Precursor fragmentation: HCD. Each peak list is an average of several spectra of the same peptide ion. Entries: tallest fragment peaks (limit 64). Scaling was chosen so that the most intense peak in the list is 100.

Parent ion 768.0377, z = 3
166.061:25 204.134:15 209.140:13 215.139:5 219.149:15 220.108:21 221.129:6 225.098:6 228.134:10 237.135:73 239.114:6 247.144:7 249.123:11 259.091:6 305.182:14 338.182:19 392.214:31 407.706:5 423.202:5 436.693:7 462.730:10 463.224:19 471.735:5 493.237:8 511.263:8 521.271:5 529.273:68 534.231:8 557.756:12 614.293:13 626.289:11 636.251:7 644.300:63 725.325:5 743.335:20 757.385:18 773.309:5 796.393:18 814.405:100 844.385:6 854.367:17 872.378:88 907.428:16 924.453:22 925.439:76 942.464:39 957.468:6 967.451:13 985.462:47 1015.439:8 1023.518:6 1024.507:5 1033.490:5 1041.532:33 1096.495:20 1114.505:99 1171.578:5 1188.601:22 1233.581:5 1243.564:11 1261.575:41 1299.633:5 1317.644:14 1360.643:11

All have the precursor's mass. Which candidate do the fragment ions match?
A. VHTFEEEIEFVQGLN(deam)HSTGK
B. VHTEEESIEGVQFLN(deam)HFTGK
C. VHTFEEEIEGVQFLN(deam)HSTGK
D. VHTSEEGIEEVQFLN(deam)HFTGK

Candidate A.

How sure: almost certain, 99%
Peak identities:
mz,ion
204.134,y2
209.140,a2
219.149,int(FV-28)
221.129,int(TF-28)
225.098,int(HS)
228.134,int(VQ)
237.135,b2
239.114,int(HT)
247.144,int(FV)
249.123,int(TF)
259.091,int(EE)
305.182,y3
338.182,b3
392.214,y4
407.706,y8^2
423.202,int(GLN(deam)H)
436.693,b7^2
462.730,y9-18^2
463.224,y9-17^2
471.735,y9^2
493.237,b8^2
511.263,y5-18
521.271,y10^2
529.273,y5
557.756,b9^2
614.293,b5
626.289,y6-18
644.300,y6
725.325,b6-18
743.335,b6
757.385,y7
796.393,y8-18
814.405,y8
844.385,a7
854.367,b7-18
872.378,b7
924.453,y9-18
925.439,y9-17
942.464,y9
957.468,a8
967.451,b8-18
985.462,b8
1023.518,y10-18
1024.507,y10-17
1033.490,y18^2
1041.532,y10
1096.495,b9-18
1114.505,b9
1171.578,y11-17
1188.601,y11
1233.581,a10
1243.564,b10-18
1261.575,b10
1299.633,y12-18
1317.644,y12
1360.643,b11